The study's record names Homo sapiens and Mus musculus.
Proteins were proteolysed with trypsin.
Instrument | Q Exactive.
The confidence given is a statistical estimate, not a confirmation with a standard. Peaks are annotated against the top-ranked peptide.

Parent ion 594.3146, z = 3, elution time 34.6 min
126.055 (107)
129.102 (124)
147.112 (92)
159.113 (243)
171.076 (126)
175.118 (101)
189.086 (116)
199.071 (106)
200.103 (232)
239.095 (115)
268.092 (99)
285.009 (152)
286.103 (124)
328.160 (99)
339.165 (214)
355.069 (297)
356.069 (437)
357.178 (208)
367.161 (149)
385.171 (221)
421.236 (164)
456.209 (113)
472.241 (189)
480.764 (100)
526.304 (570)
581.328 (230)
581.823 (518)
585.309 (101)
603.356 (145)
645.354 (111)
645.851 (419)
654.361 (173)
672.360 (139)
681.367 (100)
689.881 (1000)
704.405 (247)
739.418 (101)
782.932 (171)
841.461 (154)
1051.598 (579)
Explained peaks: y(1) (175.12), y(5) (603.36), y(6) (704.41), y(7) (841.46), y(7)^2+ (421.24), y(9) (1051.60), y(9)^2+ (526.30), y(11)^2+ (654.36), y(12)^2+ (689.88), y(13)^2+ (739.42), y(14)^2+ (782.93), y(10)-H2O^2+ (581.33), y(10)-NH3^2+ (581.82), y(11)-H2O^2+ (645.35), y(11)-NH3^2+ (645.85), y(12)-NH3^2+ (681.37), b(2)-H2O (199.07), b(3)-H2O (286.10), b(4)-H2O (385.17), b(5)-H2O (456.21), a(2) (189.09), AQ internal (200.10), AQQ internal (328.16)
Top hit: ESSVAQQPLHTAQKTR
Estimated probability: 0.99
Close rivals: none
Modified residues: none | Chemical formula: C74H125N25O26 | Monoisotopic mass: 1779.9228 Da | Bonds covered: 9 of 15 | From protein: Glutamyl-tRNA(Gln) amidotransferase subunit B, mitochondrial (GATB, O75879) | Residues: 42-57 | Species: Homo sapiens | Neutral mass: 1779.922 Da | Order not fixed by the main ion series: E1-S2, P8-L9, A12-T15